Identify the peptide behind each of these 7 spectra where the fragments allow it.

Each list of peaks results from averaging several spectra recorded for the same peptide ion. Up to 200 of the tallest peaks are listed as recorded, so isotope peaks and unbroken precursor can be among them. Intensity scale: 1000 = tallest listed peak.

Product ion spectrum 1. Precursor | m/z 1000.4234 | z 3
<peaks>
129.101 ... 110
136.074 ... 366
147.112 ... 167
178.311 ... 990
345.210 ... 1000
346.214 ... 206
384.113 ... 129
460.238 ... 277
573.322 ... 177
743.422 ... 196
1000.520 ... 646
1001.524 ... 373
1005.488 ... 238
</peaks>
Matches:
  GGDGNYGYN[Deamidated]AATEEYGNM[Oxidation]IDM[Oxidation]GILDPTK (prob. 20%)
  GGDGNYGYNAATEEYGN[Deamidated]M[Oxidation]IDM[Oxidation]GILDPTK (prob. 20%)
  GGDGN[Deamidated]YGYNAATEEYGNM[Oxidation]IDM[Oxidation]GILDPTK (prob. 15%)
The doubt is over which residue is modified.
Ions assigned, taking the likeliest candidate:
y1 +K: 147.112
y3 +PT: 345.210
y4 +D: 460.238
y5 +L: 573.322
y7 +GI: 743.422
y9 +DM[Oxidation]: 1005.488
y1-H2O: 129.101
b5-NH3: 384.113
immonium Y: 136.074
y3 iso1: 346.214

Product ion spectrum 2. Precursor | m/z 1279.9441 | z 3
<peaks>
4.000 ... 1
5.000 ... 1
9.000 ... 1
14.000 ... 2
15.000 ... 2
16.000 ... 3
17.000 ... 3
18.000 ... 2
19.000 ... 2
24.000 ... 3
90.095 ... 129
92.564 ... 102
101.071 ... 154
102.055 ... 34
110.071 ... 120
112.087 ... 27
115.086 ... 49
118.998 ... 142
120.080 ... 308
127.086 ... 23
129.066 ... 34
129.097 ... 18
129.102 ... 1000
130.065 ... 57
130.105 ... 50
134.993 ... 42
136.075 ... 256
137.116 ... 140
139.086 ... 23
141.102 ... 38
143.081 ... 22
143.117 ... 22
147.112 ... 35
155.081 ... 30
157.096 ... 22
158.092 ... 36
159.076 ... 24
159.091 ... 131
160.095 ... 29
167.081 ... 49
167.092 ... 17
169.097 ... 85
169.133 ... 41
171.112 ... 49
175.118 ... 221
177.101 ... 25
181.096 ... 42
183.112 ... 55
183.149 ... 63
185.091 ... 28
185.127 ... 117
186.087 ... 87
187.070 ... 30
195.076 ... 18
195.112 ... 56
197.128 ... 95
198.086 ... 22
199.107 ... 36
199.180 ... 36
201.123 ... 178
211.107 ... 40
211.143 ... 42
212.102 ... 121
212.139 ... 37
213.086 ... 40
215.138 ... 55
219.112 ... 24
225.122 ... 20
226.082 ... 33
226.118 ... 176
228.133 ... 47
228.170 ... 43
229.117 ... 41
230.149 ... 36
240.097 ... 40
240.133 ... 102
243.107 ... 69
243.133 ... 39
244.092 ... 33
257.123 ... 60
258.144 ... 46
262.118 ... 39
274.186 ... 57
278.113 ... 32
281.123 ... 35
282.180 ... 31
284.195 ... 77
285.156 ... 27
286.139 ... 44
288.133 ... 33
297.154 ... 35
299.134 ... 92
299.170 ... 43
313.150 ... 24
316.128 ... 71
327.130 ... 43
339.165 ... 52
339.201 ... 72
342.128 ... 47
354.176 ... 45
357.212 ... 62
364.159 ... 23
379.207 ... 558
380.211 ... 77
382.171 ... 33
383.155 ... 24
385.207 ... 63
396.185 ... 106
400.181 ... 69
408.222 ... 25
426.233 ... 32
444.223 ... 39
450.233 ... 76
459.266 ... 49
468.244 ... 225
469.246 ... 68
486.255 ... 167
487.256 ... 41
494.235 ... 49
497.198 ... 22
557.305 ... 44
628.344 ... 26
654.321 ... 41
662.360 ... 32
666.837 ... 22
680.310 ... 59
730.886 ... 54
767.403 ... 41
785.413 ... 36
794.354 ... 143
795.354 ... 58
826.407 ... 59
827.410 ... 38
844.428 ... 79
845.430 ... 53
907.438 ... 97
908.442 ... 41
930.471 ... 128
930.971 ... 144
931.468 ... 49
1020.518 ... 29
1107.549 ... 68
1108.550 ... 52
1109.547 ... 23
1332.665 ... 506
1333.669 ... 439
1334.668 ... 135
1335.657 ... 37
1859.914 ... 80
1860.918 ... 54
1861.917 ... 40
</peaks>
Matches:
  EVKEWLECSAGQFN[Deamidated]QIDPNSTKPQSLINWDGFR (prob. 90%)
Bond coverage: 15 of 32
Protein match: 2',3'-cyclic-nucleotide 2'-phosphodiesterase/3'-nucleotidase (cpdB, P08331)
Residues: 453-485
Ions assigned:
y1 +R: 175.118
y3 +GF: 379.207
y4 +D: 494.235
y5 +W: 680.310
y6 +N: 794.354
y7 +I: 907.438
y8 +L: 1020.518
y9 +S: 1107.549
y11 +PQ: 1332.665
y11++: 666.837
y12++ +K: 730.886
y16++: 930.471
b2 +EV: 229.117
b3 +K: 357.212
b4 +E: 486.255
b6 +WL: 785.413
y1-NH3: 158.092
b2-H2O: 211.107
b3-H2O: 339.201
b4-H2O: 468.244
b5-H2O: 654.321
b6-H2O: 767.403
a1: 102.055
a2: 201.123
int. AGQ: 257.123
int. PNS-H2O: 281.123
int. PNS: 299.134
int. PQS: 313.150
int. DPN: 327.130
int. PNST: 400.181
int. PQSL: 426.233
int. KEW: 444.223
int. KEWL: 557.305
immonium Q: 101.071
immonium R-NH3: 112.087
immonium F: 120.080
immonium W: 159.091
immonium W iso1: 160.095
y3 iso1: 380.211
b4-H2O iso1: 469.246
b4 iso1: 487.256
y6 iso1: 795.354
y7 iso1: 908.442
y16++ iso1: 930.971
y16++ iso2: 931.468
y9 iso1: 1108.550
y9 iso2: 1109.547
y11 iso1: 1333.669
y11 iso2: 1334.668
y11 iso3: 1335.657

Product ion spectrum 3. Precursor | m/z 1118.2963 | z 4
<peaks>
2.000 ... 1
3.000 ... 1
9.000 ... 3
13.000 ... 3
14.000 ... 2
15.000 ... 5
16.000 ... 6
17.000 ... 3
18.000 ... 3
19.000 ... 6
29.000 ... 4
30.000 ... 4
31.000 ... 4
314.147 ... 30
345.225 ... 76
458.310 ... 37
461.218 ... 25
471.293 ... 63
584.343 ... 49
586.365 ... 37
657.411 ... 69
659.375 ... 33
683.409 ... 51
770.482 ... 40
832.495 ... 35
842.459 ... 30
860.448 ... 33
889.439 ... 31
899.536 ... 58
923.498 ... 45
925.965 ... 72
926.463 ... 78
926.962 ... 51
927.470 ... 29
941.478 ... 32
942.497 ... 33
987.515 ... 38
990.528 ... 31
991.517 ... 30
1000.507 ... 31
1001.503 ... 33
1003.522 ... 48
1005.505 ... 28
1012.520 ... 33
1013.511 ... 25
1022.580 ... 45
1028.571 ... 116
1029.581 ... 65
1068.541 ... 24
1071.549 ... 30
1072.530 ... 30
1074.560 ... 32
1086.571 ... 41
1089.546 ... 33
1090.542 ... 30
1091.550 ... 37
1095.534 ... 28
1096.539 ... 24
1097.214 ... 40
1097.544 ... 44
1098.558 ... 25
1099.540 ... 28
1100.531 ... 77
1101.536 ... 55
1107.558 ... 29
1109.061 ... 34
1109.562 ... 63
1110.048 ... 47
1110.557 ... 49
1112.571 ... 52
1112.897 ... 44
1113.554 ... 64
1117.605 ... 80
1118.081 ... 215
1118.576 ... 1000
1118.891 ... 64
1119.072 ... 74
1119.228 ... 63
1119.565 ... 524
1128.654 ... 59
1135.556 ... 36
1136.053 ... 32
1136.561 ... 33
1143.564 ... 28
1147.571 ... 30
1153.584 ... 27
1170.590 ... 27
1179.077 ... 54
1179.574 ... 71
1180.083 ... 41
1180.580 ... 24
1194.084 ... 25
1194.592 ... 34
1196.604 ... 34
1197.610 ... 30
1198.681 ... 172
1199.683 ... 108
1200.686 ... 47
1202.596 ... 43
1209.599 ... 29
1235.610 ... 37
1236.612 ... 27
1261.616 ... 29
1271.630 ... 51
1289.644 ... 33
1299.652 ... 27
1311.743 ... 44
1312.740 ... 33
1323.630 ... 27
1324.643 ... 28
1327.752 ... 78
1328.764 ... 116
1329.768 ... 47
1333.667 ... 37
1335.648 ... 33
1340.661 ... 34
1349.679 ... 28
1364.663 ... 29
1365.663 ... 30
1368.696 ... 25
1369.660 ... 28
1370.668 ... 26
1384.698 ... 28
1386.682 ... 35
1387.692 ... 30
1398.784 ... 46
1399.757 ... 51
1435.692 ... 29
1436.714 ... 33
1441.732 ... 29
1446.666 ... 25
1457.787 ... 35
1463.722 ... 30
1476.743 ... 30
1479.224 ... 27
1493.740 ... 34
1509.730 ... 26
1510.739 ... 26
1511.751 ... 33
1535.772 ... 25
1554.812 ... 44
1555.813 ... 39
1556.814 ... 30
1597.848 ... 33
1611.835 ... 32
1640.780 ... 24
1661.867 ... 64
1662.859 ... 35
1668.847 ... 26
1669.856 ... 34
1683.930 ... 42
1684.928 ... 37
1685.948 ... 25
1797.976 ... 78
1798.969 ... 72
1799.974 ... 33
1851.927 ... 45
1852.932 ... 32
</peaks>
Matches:
  GDKLAVVSTANQDSPLM[Oxidation]GEAISGASGFPIM[Oxidation]GLDVWEHAYYLK (prob. 90%)
Bond coverage: 15 of 41
Protein match: Superoxide dismutase [Mn] (sodA, P00448)
Residues: 136-177
Ions assigned:
y8: 1109.562
y10 +DV: 1323.630
y11 +L: 1436.714
y12 +G: 1493.740
y13 +M[Oxidation]: 1640.780
y15++ +PI: 925.965
y18++ +SGF: 1071.549
y20++ +GA: 1135.556
y21++ +S: 1179.077
y22++ +I: 1235.610
y24++ +EA: 1335.648
b6: 584.343
b7 +V: 683.409
b13: 1299.652
b14 +S: 1386.682
y8-H2O: 1091.550
y12-NH3: 1476.743
b14-H2O: 1368.696
b14-NH3: 1369.660
y15++ iso1: 926.463
y15++ iso2: 926.962
y15++ iso3: 927.470
y8 iso1: 1110.557
y20++ iso1: 1136.053
y20++ iso2: 1136.561
y21++ iso1: 1179.574
y21++ iso2: 1180.083
y21++ iso3: 1180.580
y10 iso1: 1324.643
b14-NH3 iso1: 1370.668
b14 iso1: 1387.692

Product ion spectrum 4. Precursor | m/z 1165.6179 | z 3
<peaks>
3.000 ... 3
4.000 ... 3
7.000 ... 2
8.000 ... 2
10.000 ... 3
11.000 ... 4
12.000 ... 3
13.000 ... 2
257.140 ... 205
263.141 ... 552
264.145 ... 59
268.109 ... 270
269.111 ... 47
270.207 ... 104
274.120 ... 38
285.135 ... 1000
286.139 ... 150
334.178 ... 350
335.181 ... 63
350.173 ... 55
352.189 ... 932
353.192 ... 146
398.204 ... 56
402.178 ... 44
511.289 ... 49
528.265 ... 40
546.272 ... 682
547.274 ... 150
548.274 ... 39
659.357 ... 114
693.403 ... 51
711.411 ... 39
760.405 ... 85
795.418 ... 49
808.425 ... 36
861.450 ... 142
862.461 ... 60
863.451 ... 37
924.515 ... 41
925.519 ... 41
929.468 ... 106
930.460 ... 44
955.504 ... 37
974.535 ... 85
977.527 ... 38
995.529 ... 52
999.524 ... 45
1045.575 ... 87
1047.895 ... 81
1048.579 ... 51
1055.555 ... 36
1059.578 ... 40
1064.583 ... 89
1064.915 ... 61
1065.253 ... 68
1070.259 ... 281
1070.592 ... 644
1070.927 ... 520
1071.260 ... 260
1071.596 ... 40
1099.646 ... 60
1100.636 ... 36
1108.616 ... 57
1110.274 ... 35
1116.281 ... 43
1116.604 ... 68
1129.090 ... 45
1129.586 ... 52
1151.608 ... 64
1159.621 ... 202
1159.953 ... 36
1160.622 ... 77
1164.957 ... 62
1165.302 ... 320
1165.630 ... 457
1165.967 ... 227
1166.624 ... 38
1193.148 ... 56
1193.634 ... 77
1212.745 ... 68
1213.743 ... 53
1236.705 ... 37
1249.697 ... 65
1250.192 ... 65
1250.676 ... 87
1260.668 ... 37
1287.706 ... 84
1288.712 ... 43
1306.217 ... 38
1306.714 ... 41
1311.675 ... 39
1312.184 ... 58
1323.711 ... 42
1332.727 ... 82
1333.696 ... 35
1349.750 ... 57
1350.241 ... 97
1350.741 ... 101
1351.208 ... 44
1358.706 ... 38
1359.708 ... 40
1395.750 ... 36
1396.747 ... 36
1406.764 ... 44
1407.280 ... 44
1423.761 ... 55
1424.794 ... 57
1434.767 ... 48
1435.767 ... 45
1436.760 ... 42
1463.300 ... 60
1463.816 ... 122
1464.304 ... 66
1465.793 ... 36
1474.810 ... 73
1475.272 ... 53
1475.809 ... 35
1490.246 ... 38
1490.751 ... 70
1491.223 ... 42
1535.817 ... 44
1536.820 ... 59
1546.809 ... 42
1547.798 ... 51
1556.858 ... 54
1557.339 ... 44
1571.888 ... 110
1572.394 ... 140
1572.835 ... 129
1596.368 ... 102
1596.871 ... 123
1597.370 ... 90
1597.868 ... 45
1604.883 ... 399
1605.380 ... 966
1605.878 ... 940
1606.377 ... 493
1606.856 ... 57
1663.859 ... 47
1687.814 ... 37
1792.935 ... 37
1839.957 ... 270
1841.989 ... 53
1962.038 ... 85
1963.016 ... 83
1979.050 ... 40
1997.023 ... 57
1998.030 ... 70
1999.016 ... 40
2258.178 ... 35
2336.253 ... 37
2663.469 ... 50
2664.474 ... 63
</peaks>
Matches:
  FHPSVN[Deamidated]LSILKFLGFEQ[Deamidated]TFKNALTTLPMGGGK (prob. 50%)
  FHPSVNLSILKFLGFEQ[Deamidated]TFKN[Deamidated]ALTTLPMGGGK (prob. 45%)
The doubt is over which residue is modified.
Protein match: NADP-specific glutamate dehydrogenase (gdhA, P00370)
Residues: 97-128
Ions assigned, taking the likeliest candidate:
y6: 546.272
y7 +L: 659.357
y8 +T: 760.405
y9 +T: 861.450
y10 +L: 974.535
y11 +A: 1045.575
y12 +N: 1159.621
y13 +K: 1287.706
y14 +F: 1434.767
y15 +T: 1535.817
y19++: 999.524
y21 +FL: 2258.178
y22++ +K: 1193.634
y26++: 1406.764
y29++ +SVN[Deamidated]: 1557.339
y30+++ +P: 1070.927
y31+++ +H: 1116.604
b2 +FH: 285.135
b20: 2336.253
b26++: 1475.272
b24-NH3++: 1359.708
a2: 257.140
parent+++: 1165.630
b2 iso1: 286.139
y6 iso1: 547.274
y6 iso2: 548.274
y9 iso1: 862.461
y9 iso2: 863.451
y30+++ iso1: 1071.260
y30+++ iso2: 1071.596
y12 iso1: 1160.622
parent+++ iso1: 1165.967
y13 iso1: 1288.712
y26++ iso1: 1407.280
y14 iso1: 1435.767
y14 iso2: 1436.760
y15 iso1: 1536.820

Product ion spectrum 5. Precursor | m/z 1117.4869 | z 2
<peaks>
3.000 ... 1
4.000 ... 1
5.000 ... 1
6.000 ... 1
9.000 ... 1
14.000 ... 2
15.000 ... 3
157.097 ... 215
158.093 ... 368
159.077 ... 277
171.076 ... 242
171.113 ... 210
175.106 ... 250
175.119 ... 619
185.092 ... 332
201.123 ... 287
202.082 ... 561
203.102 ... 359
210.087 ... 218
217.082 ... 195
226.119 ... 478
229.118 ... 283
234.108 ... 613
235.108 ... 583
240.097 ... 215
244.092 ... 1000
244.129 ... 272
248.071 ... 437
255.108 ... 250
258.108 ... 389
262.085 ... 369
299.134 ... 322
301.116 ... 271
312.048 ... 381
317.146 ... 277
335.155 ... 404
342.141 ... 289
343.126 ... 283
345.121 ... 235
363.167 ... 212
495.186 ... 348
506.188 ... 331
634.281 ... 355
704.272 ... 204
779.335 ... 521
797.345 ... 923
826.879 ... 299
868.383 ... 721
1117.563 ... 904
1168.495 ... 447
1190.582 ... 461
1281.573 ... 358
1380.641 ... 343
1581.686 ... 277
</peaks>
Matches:
  GAN[Deamidated]FDKYAGQDIVSNASC[Carbamidomethyl]TTN (prob. 99%)
Bond coverage: 12 of 20
Protein match: Glyceraldehyde-3-phosphate dehydrogenase A (gapA, P0A9B2)
Residues: 133-153
Ions assigned:
y2 +TN: 234.108
y3 +T: 335.155
y4 +C[Carbamidomethyl]: 495.186
b3 +GAN[Deamidated]: 244.092
b5 +FD: 506.188
b6 +K: 634.281
b7 +Y: 797.345
b8 +A: 868.383
b11 +GQD: 1168.495
b12 +I: 1281.573
b13 +V: 1380.641
b16++ +SNA: 826.879
y2-NH3: 217.082
y3-H2O: 317.146
b7-H2O: 779.335
int. AS: 159.077
int. TT-CO: 175.106
int. TT-H2O: 185.092
int. DI-CO: 201.123
int. SN: 202.082
int. TT: 203.102
int. DI: 229.118
int. YA: 235.108
int. DK: 244.129
int. SC[Carbamidomethyl]: 248.071
int. C[Carbamidomethyl]T: 262.085
int. GQD: 301.116

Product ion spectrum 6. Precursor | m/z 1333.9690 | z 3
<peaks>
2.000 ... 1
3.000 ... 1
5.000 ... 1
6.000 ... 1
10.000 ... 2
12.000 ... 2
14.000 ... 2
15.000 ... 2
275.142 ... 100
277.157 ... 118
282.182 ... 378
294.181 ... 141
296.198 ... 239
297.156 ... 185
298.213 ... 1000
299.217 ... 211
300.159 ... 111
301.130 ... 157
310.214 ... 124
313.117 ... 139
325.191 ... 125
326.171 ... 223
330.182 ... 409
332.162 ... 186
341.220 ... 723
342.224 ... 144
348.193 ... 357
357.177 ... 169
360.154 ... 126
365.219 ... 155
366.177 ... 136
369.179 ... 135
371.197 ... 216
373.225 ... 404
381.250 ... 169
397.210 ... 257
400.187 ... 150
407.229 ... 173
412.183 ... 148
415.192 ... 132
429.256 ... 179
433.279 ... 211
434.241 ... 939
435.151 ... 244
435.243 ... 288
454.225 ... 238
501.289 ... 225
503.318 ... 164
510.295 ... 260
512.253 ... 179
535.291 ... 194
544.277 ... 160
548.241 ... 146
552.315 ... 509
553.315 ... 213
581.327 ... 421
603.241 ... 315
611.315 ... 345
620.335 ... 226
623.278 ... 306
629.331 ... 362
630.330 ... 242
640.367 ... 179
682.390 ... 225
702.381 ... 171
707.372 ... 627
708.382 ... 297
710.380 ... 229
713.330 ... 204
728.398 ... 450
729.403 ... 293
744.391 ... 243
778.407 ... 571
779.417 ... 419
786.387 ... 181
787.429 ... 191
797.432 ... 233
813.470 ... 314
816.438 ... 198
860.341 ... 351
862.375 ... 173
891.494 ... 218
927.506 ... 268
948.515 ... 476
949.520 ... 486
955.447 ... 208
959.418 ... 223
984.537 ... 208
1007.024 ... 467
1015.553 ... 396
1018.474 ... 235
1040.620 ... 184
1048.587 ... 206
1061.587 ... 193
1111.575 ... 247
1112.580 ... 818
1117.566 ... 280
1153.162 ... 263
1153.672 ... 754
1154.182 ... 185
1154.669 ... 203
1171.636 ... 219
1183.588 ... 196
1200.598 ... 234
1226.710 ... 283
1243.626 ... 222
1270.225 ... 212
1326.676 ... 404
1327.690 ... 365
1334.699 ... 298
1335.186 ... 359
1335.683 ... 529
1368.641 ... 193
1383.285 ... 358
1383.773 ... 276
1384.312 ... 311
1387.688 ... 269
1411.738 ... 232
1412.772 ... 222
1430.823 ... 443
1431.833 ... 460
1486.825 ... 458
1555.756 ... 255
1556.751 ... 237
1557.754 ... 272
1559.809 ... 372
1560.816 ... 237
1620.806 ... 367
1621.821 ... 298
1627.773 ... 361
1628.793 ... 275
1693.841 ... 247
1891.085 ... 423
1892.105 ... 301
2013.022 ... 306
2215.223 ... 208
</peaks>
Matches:
  EVFGPVVSVTPFDNEEQVVNWAN[Deamidated]DSQYGLASSVWTK (prob. 45%)
  EVFGPVVSVTPFDNEEQVVN[Deamidated]WANDSQYGLASSVWTK (prob. 25%)
  EVFGPVVSVTPFDN[Deamidated]EEQVVNWANDSQYGLASSVWTK (prob. 20%)
The doubt is over which residue is modified.
Protein match: Gamma-aminobutyraldehyde dehydrogenase (patD, P77674)
Residues: 378-413
Ions assigned, taking the likeliest candidate:
y3 +WTK: 434.241
y5 +SV: 620.335
y6 +S: 707.372
y7 +A: 778.407
y8 +L: 891.494
y9 +G: 948.515
y10 +Y: 1111.575
y12 +SQ: 1326.676
y15 +AN[Deamidated]D: 1627.773
b6: 629.331
b7 +V: 728.398
b10 +SVT: 1015.553
b11 +P: 1112.580
y17-H2O++: 955.447
b4-H2O: 415.192
b5-H2O: 512.253
b6-H2O: 611.315
b7-H2O: 710.380
b8-H2O: 797.432
a3: 348.193
int. PVV: 296.198
int. EQV: 357.177
int. PFD: 360.154
int. PFDNE: 603.241
y3 iso1: 435.243
b6 iso1: 630.330
y6 iso1: 708.382
b7 iso1: 729.403
y7 iso1: 779.417
y9 iso1: 949.520
y12 iso1: 1327.690
y15 iso1: 1628.793

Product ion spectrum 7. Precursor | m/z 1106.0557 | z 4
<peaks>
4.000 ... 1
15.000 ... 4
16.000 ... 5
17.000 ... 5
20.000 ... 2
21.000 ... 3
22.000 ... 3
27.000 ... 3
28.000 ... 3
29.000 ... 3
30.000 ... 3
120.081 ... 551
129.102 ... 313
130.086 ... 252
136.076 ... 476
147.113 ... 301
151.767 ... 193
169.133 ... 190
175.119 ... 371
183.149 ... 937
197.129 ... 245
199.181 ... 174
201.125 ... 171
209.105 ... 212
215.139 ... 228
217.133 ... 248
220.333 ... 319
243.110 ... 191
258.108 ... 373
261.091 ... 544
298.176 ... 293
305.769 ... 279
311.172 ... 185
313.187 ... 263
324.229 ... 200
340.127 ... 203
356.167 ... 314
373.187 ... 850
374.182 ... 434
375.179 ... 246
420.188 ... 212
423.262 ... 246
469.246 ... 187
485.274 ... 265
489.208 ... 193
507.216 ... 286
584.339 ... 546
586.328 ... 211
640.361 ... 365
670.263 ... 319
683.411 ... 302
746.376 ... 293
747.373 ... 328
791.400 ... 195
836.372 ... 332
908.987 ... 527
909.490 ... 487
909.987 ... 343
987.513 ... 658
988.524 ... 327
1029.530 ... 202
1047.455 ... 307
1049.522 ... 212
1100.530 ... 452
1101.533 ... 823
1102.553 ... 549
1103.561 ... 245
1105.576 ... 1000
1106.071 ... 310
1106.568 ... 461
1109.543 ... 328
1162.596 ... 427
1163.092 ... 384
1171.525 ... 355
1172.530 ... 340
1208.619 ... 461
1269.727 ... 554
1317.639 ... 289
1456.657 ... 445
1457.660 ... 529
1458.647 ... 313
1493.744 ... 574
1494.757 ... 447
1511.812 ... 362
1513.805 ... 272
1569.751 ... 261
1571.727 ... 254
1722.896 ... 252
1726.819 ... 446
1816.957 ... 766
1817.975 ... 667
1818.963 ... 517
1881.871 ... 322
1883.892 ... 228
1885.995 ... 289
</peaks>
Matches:
  GDKLAVVSTAN[Deamidated]QDSPLMGEAISGASGFPILGLDVWEHAYYLK (prob. 60%)
Ions assigned:
y1 +K: 147.113
y3 +YL: 423.262
y4 +Y: 586.328
y8: 1109.543
y9 +V: 1208.619
y12 +GLD: 1493.744
y12++: 747.373
y15 +PIL: 1816.957
y15++: 908.987
b5: 485.274
b6 +V: 584.339
b7 +V: 683.411
y1-H2O: 129.102
y1-NH3: 130.086
parent++++: 1106.071
int. GEA: 258.108
int. SPL: 298.176
int. PIL: 324.229
immonium F: 120.081
immonium Y: 136.076
y15++ iso1: 909.490
y15++ iso2: 909.987
y12 iso1: 1494.757
y15 iso1: 1817.975
y15 iso2: 1818.963

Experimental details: Taxon: Escherichia coli. Fragmentation technique: HCD.